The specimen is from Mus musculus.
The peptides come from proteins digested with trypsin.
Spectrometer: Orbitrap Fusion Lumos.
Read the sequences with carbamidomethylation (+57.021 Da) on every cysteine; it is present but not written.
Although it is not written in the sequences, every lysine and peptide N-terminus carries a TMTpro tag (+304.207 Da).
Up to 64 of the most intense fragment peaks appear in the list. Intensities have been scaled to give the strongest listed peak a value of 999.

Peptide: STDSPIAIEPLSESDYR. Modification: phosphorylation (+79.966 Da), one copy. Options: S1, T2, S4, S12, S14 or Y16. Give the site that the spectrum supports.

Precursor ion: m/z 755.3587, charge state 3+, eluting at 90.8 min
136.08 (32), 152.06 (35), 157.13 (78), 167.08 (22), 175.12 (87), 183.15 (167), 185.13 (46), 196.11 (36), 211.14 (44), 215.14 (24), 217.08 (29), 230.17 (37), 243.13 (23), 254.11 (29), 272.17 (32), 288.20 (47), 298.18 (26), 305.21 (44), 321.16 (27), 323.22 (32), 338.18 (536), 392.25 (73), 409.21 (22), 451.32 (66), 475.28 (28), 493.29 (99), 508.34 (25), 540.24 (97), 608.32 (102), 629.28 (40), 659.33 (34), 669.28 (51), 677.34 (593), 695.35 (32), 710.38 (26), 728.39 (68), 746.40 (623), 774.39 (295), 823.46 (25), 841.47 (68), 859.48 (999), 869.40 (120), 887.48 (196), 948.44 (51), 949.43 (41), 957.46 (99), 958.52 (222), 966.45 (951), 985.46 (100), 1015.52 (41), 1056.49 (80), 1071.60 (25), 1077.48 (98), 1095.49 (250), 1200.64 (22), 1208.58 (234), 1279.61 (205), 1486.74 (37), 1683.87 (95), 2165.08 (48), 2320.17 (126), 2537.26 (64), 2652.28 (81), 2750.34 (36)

b2 at 493.29 and b3 at 608.32: consistent with S4, not with T2. Checked against b1 at 392.25, b2 at 493.29 and b3 at 608.32: S4 fits, no fit for S1. y8 at 966.45, y9 at 1095.49 and y10 at 1208.58 will fit S4 but will not fit S12. The modified residue is S4: STDS(ph)PIAIEPLSESDYR.

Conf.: 99%
Peak annotations: 136.08 [imm Y] | 157.13 [int. IA-CO] | 175.12 [y1] | 183.15 [int. PI-CO] | 185.13 [int. IA] | 211.14 [int. PI] | 215.14 [int. IE-CO] | 217.08 [int. TD] | 243.13 [int. IE] | 298.18 [int. PLS] | 305.21 [intact tag] | 321.16 [y2-NH3] | 338.18 [y2] | 392.25 [b1] | 475.28 [b2-H2O] | 493.29 [b2] | 540.24 [y4] | 608.32 [b3] | 629.28 [int. PLSESD] | 669.28 [y5] | 677.34 [b4-H3PO4] | 774.39 [b5-H3PO4] | 869.40 [y7] | 887.48 [b6-H3PO4] | 948.44 [y8-H2O] | 949.43 [y8-NH3] | 957.46 [a6] | 958.52 [b7-H3PO4] | 966.45 [y8] | 985.46 [b6] | 1056.49 [b7] | 1071.60 [b8-H3PO4] | 1077.48 [y9-H2O] | 1095.49 [y9] | 1200.64 [b9-H3PO4] | 1208.58 [y10] | 1279.61 [y11]